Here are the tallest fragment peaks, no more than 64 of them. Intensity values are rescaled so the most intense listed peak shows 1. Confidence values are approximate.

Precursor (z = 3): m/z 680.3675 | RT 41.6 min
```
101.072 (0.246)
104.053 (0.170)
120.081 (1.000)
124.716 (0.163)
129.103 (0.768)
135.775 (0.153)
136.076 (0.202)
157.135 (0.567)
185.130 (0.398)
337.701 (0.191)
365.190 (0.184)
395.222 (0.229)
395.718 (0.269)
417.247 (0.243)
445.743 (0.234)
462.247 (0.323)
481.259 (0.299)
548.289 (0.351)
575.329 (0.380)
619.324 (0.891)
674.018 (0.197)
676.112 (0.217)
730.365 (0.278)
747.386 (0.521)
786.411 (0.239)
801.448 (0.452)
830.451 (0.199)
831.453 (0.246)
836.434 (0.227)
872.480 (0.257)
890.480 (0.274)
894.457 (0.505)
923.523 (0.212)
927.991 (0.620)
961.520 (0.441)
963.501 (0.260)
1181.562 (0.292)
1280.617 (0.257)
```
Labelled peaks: 417.247 y4+ | 548.289 y5+ +M | 619.324 y6+ +A | 747.386 y7+ +Q | 894.457 y8+ +F | 1181.562 y11+ +DTA | 1280.617 y12+ +V | 927.991 y17++ | 963.501 y18++ +A | 185.130 b2+ +IA | 129.103 y1-H2O+ | 730.365 y7-NH3+ | 157.135 a2+ | 462.247 internal PVQH | 575.329 internal PVQHI | 101.072 immonium Q | 104.053 immonium M | 120.081 immonium F
Proposed peptide: IAPVQHIVDTAFQAMQAAK [secure, 99%]
Molecular formula: C91H147N25O26S
Monoisotopic mass: 2038.0670 Da
Mass error: +6.7 ppm
Bonds covered: 9 of 18
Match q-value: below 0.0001
Protein: Peptidase T (pepT, A0A8S0WWP2)
Species: Acididesulfobacillus acetoxydans

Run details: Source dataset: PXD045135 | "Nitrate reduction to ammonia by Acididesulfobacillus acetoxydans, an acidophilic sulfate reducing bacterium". Derived from Acididesulfobacillus acetoxydans. Sample conditions: strain: DSM 29876; material: cells; medium: anoxic basal medium with glycerol and yeast extract; time: mid-exponential phase; treatment: sulfate as electron acceptor (20 mM sulfate). Digestion: trypsin. Mass spectrometer: Orbitrap Exploris 480. Fragmentation method: HCD.